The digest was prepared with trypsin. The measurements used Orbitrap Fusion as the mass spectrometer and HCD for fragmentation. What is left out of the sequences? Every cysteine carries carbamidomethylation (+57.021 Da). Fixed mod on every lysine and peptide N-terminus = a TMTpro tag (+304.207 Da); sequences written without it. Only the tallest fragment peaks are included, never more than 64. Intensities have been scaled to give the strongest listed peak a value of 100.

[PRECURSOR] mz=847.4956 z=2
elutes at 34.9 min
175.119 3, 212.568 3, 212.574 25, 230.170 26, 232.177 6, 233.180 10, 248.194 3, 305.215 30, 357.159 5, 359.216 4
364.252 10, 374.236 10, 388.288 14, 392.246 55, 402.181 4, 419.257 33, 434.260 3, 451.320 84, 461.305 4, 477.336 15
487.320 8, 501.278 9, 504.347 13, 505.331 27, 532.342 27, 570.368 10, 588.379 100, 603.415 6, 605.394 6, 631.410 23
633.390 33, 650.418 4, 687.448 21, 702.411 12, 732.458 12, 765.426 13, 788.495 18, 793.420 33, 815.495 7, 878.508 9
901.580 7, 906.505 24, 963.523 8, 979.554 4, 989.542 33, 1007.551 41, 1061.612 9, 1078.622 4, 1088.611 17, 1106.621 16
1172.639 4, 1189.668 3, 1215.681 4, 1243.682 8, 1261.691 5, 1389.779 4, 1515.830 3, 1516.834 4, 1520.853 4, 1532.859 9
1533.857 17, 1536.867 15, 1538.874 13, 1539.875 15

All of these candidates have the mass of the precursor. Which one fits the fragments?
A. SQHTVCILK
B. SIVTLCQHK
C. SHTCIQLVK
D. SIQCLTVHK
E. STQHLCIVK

D
Ion matches (b and y): 4 for A, 8 for B, 3 for C, 15 for D and 3 for E.

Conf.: high, 90%
Marked peaks: 451.320 [y1] | 588.379 [y2] | 687.448 [y3] | 788.495 [y4] | 901.580 [y5] | 1061.612 [y6] | 1189.668 [y7] | 392.246 [b1] | 505.331 [b2] | 633.390 [b3] | 793.420 [b4] | 906.505 [b5] | 1007.551 [b6] | 1106.621 [b7] | 1243.682 [b8] | 570.368 [y2-H2O] | 1172.639 [y7-NH3] | 487.320 [b2-H2O] | 989.542 [b6-H2O] | 1088.611 [b7-H2O] | 364.252 [a1] | 477.336 [a2] | 605.394 [a3] | 765.426 [a4] | 878.508 [a5] | 979.554 [a6] | 1078.622 [a7] | 1215.681 [a8] | 402.181 [internal IQC] | 305.215 [cleaved tag]